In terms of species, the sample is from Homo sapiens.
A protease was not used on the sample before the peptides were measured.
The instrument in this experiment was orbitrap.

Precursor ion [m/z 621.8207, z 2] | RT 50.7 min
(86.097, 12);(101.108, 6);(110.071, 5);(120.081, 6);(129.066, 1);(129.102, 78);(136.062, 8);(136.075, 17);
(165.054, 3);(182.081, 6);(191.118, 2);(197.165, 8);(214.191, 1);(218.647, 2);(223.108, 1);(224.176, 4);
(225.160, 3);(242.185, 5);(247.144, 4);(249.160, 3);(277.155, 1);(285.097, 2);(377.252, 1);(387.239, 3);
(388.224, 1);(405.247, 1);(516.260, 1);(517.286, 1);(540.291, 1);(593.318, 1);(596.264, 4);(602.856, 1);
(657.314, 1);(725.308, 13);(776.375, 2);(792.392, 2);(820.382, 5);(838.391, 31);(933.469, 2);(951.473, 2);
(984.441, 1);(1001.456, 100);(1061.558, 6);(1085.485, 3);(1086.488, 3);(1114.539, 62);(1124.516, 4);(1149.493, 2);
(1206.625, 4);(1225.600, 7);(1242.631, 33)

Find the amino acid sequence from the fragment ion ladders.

With m/z 621.8207 and charge 2+, the precursor has a neutral mass of 1241.627 Da.

y ions read from the C-terminal end; the starting point is water plus a proton (19.018):
y1 182.081: +163.063 = Y
y 596.264: +414.183 = residues left unassigned
y 725.308: +129.044 = E
y 838.391: +113.083 = L/I
y 1001.456: +163.065 = Y
y 1114.539: +113.083 = L/I
What remains between the final y ion and the whole peptide (MH+)? 128.10 = K

The b series is read from the N-terminus and starts from a proton (1.007):
b2 242.185: +241.178 = tentatively K + L/I, order unknown
b3 405.247: +163.062 = Y
b 1061.558: +656.311 = residues left unassigned
Interval from the last b ion to the full peptide (MH+ less H2O): 163.07 = Y

Sequence with mass gaps: KLYLE<414.183>Y. Mass does not tell L from I, so L stands for either.

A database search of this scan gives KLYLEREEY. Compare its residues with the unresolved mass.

REE weighs 414.186, for the gap of 414.183.
Total: 1241.629 Da calculated, 1241.627 Da from the precursor.

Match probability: 0.99
Identified fragments: 182.08 (y1), 596.26 (y4), 725.31 (y5), 838.39 (y6), 1001.46 (y7), 1114.54 (y8), 242.19 (b2), 405.25 (b3), 1061.56 (b8), 820.38 (y6-H2O), 224.18 (b2-H2O), 225.16 (b2-NH3), 387.24 (b3-H2O), 388.22 (b3-NH3), 101.11 (a1), 214.19 (a2), 377.25 (a3), 1242.63 (precursor), 249.16 (LY-CO internal), 277.16 (LY internal), 86.10 (immonium L/I), 136.08 (immonium Y)